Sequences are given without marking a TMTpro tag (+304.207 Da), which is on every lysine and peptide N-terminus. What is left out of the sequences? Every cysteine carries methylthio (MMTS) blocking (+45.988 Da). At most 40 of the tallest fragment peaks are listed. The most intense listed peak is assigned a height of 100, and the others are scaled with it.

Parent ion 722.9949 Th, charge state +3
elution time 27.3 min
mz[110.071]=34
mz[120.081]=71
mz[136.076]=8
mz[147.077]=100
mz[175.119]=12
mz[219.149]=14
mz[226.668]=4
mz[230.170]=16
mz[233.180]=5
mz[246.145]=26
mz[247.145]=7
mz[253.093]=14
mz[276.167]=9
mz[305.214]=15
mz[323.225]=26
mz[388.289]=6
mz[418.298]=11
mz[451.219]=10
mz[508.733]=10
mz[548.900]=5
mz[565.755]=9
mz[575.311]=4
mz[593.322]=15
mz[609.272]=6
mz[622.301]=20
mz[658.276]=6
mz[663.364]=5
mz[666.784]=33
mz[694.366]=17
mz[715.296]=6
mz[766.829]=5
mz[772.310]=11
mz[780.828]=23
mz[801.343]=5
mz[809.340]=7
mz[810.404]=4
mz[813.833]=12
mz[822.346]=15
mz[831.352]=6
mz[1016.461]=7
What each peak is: 147.077 (y_1), 246.145 (y_2), 451.219 (b_5++), 1016.461 (b_6), 508.733 (b_6++), 565.755 (b_7++), 609.272 (b_8++), 666.784 (b_9++), 780.828 (b_11++), 831.352 (b_12++), 658.276 (b_9-NH3++), 715.296 (b_10-NH3++), 772.310 (b_11-NH3++), 822.346 (b_12-H2O++), 219.149 (int FV-CO), 247.145 (int FV), 110.071 (immonium H), 120.081 (immonium F), 305.214 (cleaved tag)
Candidate peptides:
1. HDSEQDNSDNNTIFVQ: 99%
Elemental formula: C83[13C]7H136N24[15N]2O36; Calculated monoisotopic mass: 2165.9786 Da; Precursor mass error: -7.3 ppm; Explained intensity: 66%; Bond coverage: 9 of 15; Protein: RNA-binding protein FUS (FUS, P35637); Protein positions: 275-290; Species: Homo sapiens; Cleavage: one end was not made by the enzyme; Order taken from the database: H1-Q5, I13-F14

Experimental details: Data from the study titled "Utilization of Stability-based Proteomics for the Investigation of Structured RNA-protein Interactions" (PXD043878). The sample analysed here came from Homo sapiens. Conditions of this sample: strain: LNCaP; material: nuclear lysate. Proteins were cut into peptides with trypsin. Setup: Orbitrap Exploris 480, HCD.